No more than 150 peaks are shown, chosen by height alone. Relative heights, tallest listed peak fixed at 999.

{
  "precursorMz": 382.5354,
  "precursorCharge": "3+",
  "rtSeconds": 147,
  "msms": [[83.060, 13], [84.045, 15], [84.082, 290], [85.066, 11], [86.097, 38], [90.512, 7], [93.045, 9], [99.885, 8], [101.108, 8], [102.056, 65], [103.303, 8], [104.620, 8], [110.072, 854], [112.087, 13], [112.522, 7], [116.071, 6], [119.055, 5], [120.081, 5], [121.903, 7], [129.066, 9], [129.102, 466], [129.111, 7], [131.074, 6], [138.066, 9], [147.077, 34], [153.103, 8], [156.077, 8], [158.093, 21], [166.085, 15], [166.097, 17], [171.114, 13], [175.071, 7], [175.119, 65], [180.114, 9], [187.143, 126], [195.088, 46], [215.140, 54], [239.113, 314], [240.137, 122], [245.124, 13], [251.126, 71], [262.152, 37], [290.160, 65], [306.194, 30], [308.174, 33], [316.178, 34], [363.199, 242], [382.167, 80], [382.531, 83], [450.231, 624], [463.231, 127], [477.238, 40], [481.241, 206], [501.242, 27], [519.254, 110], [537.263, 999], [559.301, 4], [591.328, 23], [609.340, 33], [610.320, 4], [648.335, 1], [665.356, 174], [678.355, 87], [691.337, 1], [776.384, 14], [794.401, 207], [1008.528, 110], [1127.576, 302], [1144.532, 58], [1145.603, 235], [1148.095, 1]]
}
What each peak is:
175.119,y1
262.152,y2
363.199,y3
450.231,y4
537.263,y5
665.356,y6
794.401,y7
1008.528,y9
239.113,b2
481.241,b4
609.340,b5
158.093,y1-NH3
245.124,y2-NH3
519.254,y5-H2O
648.335,y6-NH3
776.384,y7-H2O
463.231,b4-H2O
591.328,b5-H2O
678.355,b6-H2O
477.238,b9-H2O^2
147.077,SS-CO internal
175.071,SS internal
187.143,TI-CO internal
215.140,TI internal
84.045,imm(E-H2O)
84.082,imm(K-NH3)
86.097,imm(L/I)
101.108,imm(K)
102.056,imm(E)
110.072,imm(H)
112.087,imm(R-NH3)
Ranking:
  HTIEKSSTSR (prob. 99%)
Modifications: none | Formula: C46H80N16O18 | Calculated monoisotopic mass: 1144.5836 Da | Matched intensity: 73% | Backbone bonds with an ion: 9 of 9 | Organism: Homo sapiens | Measured neutral mass: 1144.584 Da

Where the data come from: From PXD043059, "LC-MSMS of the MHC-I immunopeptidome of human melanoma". The sample originates from Homo sapiens. Conditions of this sample: extract: MHC class I immunoprecipitated peptides. Keep in mind that nobody digested this sample with a protease before measuring it. Instrument | orbitrap.